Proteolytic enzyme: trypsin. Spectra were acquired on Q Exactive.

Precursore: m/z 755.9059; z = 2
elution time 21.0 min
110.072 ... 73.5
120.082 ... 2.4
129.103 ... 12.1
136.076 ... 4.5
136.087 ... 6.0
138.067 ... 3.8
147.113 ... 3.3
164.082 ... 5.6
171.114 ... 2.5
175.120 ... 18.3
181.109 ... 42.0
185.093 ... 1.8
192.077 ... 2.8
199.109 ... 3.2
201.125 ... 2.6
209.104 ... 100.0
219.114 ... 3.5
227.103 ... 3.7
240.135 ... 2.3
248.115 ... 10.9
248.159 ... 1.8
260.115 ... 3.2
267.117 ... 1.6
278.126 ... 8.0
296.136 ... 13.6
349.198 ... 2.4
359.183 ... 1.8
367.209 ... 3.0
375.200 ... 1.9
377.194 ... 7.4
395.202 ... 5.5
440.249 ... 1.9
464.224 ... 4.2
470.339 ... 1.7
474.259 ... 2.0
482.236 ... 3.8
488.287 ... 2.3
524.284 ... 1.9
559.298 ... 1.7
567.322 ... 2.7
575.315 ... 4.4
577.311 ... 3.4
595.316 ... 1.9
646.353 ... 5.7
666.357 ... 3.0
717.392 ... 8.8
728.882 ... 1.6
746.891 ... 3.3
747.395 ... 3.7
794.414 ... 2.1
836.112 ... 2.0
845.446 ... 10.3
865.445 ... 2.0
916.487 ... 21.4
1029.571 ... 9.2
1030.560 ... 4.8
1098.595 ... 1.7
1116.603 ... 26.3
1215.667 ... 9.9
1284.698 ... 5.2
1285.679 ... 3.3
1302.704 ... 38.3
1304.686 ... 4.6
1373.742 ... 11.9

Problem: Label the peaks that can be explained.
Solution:
110.07: immonium H
175.12: y1+
181.11: a2+
201.13: int SL
209.10: b2+
278.13: b3-H2O+
296.14: b3+
367.21: a4+
375.20: y3+
377.19: b4-H2O+
395.20: b4+
464.22: b5-H2O+
482.24: b5+
488.29: y4+
567.32: a6+
575.32: y5+
577.31: b6-H2O+
595.32: b6+
646.35: y6+
666.36: b7+
717.39: y7+
746.89: precursor-H2O++
747.40: precursor-NH3++
794.41: b8+
845.45: y8+
865.45: b9+
916.49: y9+
1029.57: y10+
1098.60: y11-H2O+
1116.60: y11+
1215.67: y12+
1284.70: y13-H2O+
1285.68: y13-NH3+
1302.70: y13+
1373.74: y14+

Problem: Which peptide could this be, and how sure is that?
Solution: HASVSLAQAASLAER, 99%

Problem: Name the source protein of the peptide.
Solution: PepSY domain-containing protein (NITMOv2_2572, A0A0K2GDF8), residues 33 to 47.

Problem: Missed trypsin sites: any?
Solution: There are none.

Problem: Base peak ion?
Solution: What appears at m/z 209.104 is b2+, namely the first 2 residues (HA), charge 1+.

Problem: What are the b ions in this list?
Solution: b2, b3, b4, b5, b6, b7, b8 and b9.